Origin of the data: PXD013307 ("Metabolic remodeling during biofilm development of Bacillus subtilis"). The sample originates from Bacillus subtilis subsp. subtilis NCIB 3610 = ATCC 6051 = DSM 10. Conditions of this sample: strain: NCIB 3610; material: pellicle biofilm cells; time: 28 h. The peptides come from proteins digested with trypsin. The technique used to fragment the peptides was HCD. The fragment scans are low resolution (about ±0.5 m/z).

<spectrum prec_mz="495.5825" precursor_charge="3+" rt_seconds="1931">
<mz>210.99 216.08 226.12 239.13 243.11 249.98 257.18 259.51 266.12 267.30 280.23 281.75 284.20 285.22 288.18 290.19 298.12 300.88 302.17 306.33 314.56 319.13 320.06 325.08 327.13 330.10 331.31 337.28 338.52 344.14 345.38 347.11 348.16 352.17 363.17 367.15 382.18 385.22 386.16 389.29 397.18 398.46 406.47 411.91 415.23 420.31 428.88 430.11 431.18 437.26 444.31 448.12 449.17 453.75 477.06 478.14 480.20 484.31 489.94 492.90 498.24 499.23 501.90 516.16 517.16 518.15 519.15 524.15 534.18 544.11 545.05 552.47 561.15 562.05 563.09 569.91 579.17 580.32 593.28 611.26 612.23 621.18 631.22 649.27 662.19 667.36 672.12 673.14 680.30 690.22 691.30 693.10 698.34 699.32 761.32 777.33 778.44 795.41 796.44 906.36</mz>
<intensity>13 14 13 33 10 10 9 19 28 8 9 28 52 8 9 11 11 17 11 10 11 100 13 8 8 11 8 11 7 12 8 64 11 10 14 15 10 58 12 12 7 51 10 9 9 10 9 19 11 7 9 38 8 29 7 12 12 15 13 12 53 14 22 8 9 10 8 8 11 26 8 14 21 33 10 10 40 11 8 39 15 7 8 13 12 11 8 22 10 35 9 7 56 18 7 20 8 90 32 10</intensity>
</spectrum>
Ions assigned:
y2-H2O or y7^3	266.12
y2	284.20
a2	319.13
b2	347.11
y3-H2O	367.15
y3	385.22
y3 M+1	386.16
y7^2	398.46
b3-H2O	430.11
b3	448.12
b3 M+1	449.17
y4-H2O	480.20
y4	498.24
y4 M+1	499.23
b4-H2O	544.11
b4	562.05
b4 M+1	563.09
y10^2	569.91
y5-H2O	593.28
y5	611.26
y5 M+1	612.23
b5-NH3	673.14
b5	690.22
b5 M+1	691.30
y6	698.34
y6 M+1	699.32
y7	795.41
y7 M+1	796.44
Putative peptide: C[Carbamidomethyl]WTNQPSLLTHK
Certainty: 0.99
Lower-ranked matches: none found
Theoretical neutral mass: 1483.7242 Da; Precursor error: +1.0 ppm; Explained intensity: 52%; Cleavages seen: 9 of 11; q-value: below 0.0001; Protein match: Oligopeptide transport ATP-binding protein AppD (appD, P42064); Residues: 299-310; Residues the ladder does not order: C1-W2, H11-K12